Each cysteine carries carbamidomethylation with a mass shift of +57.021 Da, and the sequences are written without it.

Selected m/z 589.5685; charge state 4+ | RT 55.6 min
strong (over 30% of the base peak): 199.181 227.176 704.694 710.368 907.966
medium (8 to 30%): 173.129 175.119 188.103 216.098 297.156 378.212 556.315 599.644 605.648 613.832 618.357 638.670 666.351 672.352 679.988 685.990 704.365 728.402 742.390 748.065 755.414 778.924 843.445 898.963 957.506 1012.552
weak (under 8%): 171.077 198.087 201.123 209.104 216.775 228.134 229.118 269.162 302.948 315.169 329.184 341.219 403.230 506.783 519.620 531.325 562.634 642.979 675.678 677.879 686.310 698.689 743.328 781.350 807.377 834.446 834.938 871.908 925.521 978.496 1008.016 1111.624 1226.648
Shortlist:
1. LLNTVEETTKDVSGLHSKLDR, 99%
Modified residues: none; Formula: C100H171N29O36; Theoretical neutral mass: 2354.2442 Da; Precursor mass error: +0.3 ppm; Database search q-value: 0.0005; Protein: Kinesin-like protein KIF11 (KIF11, P52732); Residues whose order the peaks leave open: G14-L15, L19-D20
Matched peaks:
* 199.181 = a2
* 907.966 = y16²⁺
* 710.368 = y19³⁺
* 227.176 = b2
* 638.670 = y17³⁺
* 175.119 = y1
* 672.352 = b12²⁺
* 957.506 = y17²⁺
* 216.098 = internal-NT
* 618.357 = y5
* 843.445 = y15²⁺
* 778.924 = y14²⁺
* 898.963 = y16-H2O²⁺
* 605.648 = y16³⁺
* 188.103 = internal-NT-CO
* 378.212 = y6²⁺
* 173.129 = internal-TV-CO
* 755.414 = y6
* 728.402 = y13²⁺
* 1012.552 = y9
* 297.156 = internal-NTV-H2O
* 748.065 = y20³⁺
* 556.315 = y10²⁺
* 613.832 = y11²⁺
* 834.938 = y15-NH3²⁺
* 198.087 = internal-NT-H2O
* 677.879 = y12²⁺
* 228.134 = internal-LN
* 834.446 = y15-H2O²⁺
* 1226.648 = y11
* 201.123 = internal-TV
* 315.169 = internal-NTV
* 531.325 = y4
* 341.219 = b3
* 1008.016 = y18²⁺
* 925.521 = y8
* 1111.624 = y10
* 506.783 = y9²⁺
* 329.184 = internal-LNT
* 229.118 = internal-VE
* 519.620 = y14³⁺
* 403.230 = y3
* 562.634 = y15³⁺

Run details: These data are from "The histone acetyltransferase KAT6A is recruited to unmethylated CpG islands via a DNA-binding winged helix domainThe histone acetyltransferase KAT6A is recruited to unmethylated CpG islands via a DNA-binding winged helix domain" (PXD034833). The sample is from Homo sapiens. The protease here was trypsin. The instrument in this experiment was Q Exactive HF; ions were fragmented by HCD.